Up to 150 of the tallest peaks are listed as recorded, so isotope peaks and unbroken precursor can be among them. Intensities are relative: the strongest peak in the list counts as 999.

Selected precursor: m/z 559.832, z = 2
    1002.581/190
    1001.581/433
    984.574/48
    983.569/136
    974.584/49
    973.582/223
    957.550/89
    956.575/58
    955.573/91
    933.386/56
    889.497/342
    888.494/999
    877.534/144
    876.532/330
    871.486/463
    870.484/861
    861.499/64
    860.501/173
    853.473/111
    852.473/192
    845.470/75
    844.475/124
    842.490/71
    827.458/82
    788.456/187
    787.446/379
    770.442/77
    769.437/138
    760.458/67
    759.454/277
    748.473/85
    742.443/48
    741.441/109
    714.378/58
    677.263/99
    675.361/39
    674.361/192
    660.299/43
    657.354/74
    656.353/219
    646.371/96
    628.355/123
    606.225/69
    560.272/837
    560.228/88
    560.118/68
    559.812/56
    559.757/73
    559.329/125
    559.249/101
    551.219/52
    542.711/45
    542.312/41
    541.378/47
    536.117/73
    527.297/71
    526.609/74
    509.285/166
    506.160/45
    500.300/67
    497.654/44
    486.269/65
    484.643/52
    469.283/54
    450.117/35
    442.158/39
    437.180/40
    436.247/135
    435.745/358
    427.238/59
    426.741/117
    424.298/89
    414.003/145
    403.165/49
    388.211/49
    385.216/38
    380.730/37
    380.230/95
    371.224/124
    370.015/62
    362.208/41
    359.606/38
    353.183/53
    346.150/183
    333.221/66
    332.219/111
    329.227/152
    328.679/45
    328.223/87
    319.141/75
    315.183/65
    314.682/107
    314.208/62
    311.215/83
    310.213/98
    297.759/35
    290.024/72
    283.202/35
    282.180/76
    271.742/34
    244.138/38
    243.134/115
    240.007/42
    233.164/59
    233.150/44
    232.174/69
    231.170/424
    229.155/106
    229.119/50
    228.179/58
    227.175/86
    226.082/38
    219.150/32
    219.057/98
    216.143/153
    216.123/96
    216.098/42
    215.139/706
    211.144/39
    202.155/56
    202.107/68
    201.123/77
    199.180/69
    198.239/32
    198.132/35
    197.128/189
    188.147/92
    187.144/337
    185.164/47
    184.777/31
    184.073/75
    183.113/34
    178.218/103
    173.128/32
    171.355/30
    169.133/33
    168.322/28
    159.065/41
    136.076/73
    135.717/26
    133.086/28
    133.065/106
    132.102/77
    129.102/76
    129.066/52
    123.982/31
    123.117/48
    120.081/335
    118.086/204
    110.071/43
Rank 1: EIQRFITLV, very strong, 99%
Mods: none
Elemental formula: C52H87N13O14
Backbone bonds with an ion: 7 of 8
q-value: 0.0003
From protein: Cytochrome P450 2E1 (CYP2E1, P05181)
Position in protein: 356-364
Organism: Homo sapiens
Observed mass: 1117.649 Da
Residues whose order the peaks leave open: E1-I2
Assigned peaks: y1 (118.09); F immonium (120.08); a2 (215.14); a2 isotope (216.14); y2 (231.17); y2 isotope (232.17); b2 (243.13); b2 isotope (244.14); int(ITL-H2O) (310.21); y3-H2O (314.21); int(ITL) (328.22); b5-H2O(2+) (328.68); y3 (332.22); b3-H2O (353.18); int(FIT) (362.21); b7-H2O(2+) (435.75); b7-H2O(2+) isotope (436.25); b4-H2O (509.29); b4 (527.30); a5 (646.37); b5-H2O (656.35); b5-H2O isotope (657.35); b5 (674.36); b5 isotope (675.36); y6 (748.47); a6 (759.45); a6 isotope (760.46); b6-H2O (769.44); b6-H2O isotope (770.44); b6 (787.45); b6 isotope (788.46); a7 (860.50); a7 isotope (861.50); b7-H2O (870.48); b7-H2O isotope (871.49); y7 (876.53); y7 isotope (877.53); b7 (888.49); b7 isotope (889.50); a8 (973.58); a8 isotope (974.58); b8-H2O (983.57); b8-H2O isotope (984.57); b8 (1001.58); b8 isotope (1002.58)

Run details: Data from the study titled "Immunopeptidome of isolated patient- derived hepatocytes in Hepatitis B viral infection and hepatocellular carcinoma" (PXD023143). Species: Homo sapiens. Recorded for this sample: extract: HLA-I bound peptides (immunoprecipitation). Enzyme field: none; sample not digested. Run on Orbitrap Fusion Lumos, fragmented with HCD.